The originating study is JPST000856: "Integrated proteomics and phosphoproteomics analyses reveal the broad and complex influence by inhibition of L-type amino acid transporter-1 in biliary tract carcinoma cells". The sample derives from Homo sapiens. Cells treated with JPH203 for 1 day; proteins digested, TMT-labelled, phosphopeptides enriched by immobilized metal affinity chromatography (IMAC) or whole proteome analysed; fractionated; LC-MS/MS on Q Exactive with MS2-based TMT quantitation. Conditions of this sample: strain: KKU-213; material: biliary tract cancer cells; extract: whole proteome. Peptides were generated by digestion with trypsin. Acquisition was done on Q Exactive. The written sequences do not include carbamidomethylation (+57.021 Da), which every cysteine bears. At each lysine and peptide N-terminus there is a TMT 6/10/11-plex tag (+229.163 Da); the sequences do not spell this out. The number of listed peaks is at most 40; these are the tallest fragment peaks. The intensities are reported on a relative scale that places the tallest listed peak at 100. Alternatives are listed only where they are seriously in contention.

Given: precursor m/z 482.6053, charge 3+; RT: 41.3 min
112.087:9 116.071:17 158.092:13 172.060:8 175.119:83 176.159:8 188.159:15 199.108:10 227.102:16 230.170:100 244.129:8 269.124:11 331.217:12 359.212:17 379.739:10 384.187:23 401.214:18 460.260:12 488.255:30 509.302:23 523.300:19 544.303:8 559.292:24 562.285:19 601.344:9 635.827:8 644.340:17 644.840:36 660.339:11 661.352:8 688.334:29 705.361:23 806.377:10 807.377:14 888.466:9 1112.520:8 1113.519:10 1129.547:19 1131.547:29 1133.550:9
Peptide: EEAEKPER (prob. 99%)
Theoretical neutral mass: 1444.7928 Da
Intensity explained: 55%
Bond coverage: 6 of 7
Taxon: Homo sapiens
Measured neutral mass: 1444.794 Da
Ion assignments: 112.087 immonium R-NH3, 158.092 y1-NH3, 175.119 y1, 230.170 whole tag, 331.217 a1, 359.212 b1, 379.739 y4(2+), 384.187 y3-NH3, 401.214 y3, 460.260 a2, 488.255 b2, 523.300 b5(2+), 544.303 y7(2+), 559.292 b3, 660.339 a4, 688.334 b4